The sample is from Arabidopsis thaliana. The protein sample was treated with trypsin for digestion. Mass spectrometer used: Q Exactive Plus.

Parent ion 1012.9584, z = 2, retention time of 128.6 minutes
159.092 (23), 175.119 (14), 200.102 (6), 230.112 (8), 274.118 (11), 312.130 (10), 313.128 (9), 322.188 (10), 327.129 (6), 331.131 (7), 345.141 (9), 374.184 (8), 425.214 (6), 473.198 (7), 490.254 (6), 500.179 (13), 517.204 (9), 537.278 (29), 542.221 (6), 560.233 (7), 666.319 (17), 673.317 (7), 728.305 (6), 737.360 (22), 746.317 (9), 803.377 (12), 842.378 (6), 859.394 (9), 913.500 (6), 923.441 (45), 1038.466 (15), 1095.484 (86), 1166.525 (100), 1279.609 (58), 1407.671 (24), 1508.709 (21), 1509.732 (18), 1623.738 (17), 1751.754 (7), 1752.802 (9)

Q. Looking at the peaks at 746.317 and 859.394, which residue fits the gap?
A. Difference 113.077, in line with leucine or isoleucine (L/I) (residue mass 113.084).

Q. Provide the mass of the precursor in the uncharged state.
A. Result 2023.902 Da; calc: (m/z − 1.00728) × 2.

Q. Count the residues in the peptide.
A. Length: 18 residues.

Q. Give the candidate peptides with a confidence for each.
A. WSGADTQLAGDWAESQFR, confident, 99%

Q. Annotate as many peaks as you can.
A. {"W immonium": 159.092, "y1": 175.119, "internal-TQ": 230.112, "b2": 274.118, "b3-H2O": 313.128, "y2": 322.188, "internal-DTQ-H2O": 327.129, "internal-DTQ": 345.141, "b5": 517.204, "y4": 537.278, "y5": 666.319, "b7-H2O": 728.305, "y6": 737.360, "b7": 746.317, "y14-H2O 2+": 803.377, "b8-NH3": 842.378, "b8": 859.394, "y7": 923.441, "y8": 1038.466, "y9": 1095.484, "y10": 1166.525, "y11": 1279.609, "y12": 1407.671, "y13": 1508.709, "y14": 1623.738}

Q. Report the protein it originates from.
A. GYF domain-containing protein (At1g27430, F4HSW8), residues 1118 to 1135 (other genes whose proteins hold it: 5).

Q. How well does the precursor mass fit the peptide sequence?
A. Theoretical m/z = 1012.9585, thus error = -0.1 ppm.

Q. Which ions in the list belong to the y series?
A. y1, y2, y4, y5, y6, y7, y8, y9, y10, y11, y12, y13 and y14.